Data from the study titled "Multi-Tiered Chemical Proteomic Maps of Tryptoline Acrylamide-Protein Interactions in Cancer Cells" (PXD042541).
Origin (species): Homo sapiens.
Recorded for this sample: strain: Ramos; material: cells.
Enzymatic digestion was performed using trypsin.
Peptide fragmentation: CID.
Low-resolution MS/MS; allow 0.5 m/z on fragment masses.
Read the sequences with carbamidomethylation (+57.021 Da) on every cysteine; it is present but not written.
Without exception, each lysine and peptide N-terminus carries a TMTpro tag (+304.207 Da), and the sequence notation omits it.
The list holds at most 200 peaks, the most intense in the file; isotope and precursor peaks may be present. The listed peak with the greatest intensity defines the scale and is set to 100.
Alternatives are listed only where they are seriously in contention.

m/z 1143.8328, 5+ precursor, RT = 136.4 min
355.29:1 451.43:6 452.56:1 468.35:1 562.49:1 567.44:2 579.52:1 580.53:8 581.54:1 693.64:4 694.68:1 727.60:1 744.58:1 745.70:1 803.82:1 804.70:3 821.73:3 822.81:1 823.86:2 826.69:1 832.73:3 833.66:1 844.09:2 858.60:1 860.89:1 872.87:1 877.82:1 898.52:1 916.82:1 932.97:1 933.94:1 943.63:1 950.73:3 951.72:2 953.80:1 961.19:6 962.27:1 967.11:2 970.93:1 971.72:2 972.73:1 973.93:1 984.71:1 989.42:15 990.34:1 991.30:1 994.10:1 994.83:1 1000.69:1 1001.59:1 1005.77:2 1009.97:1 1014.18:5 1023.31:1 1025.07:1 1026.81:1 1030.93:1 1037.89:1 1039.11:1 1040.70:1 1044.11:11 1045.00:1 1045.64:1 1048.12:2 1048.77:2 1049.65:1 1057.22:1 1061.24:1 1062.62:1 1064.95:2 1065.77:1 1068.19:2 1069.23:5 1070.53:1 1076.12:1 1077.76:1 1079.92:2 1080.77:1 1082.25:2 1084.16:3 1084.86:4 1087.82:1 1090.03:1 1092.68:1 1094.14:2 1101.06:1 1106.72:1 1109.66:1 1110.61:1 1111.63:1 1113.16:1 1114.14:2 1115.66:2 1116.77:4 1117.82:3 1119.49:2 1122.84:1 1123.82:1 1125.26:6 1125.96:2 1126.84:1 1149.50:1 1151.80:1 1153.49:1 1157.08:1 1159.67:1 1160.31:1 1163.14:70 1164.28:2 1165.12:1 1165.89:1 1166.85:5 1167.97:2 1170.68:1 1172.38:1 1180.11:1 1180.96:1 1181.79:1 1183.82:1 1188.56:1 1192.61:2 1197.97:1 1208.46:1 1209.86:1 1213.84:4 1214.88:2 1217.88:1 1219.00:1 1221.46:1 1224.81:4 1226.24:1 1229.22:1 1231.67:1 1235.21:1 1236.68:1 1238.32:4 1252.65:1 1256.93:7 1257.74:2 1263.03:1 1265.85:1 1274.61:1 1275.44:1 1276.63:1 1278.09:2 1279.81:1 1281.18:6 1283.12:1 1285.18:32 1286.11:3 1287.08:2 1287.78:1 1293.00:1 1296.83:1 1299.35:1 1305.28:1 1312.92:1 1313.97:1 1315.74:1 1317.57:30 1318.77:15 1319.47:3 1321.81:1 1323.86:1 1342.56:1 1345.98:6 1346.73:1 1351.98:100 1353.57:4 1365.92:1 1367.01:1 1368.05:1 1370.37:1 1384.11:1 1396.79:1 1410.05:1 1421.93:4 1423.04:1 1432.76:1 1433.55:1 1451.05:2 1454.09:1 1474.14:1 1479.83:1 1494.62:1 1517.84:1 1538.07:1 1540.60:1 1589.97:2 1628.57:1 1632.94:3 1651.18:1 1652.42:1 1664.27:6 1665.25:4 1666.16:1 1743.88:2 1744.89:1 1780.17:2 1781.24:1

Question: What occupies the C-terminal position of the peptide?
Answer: The residue is lysine (K).

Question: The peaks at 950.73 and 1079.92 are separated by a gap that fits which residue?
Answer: For a gap of 129.19, the match is glutamate (E), with residue mass 129.04.

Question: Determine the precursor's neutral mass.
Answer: 5714.128 Da. Working: subtract the proton mass 1.00728 from the m/z, then multiply by 5.

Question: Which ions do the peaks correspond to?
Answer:
y1 451.43
y2 580.53
y3 693.64
y4 821.73
y5 950.73
y6 1079.92
y7 1166.85
y12++ 832.73
y21++ 1351.98
b22++ 1743.88
y1 iso1 452.56
y2 iso1 581.54
y3 iso1 694.68
y4 iso1 822.81
y5 iso1 951.72
y6 iso1 1080.77
y7 iso1 1167.97

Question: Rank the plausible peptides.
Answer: EKPKPDFYIQDINAGLRDETEIPEQLVPISSLSEEQLEK
Match confidence: 0.98

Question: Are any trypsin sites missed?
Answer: Uncut after R17; total 1.

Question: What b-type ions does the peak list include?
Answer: b22.

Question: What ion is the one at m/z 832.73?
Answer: The identity of the m/z 832.73 peak is y12++: the last 12 residues (PISSLSEEQLEK), charge 2+.

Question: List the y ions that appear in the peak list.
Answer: y1, y2, y3, y4, y5, y6, y7, y12 and y21.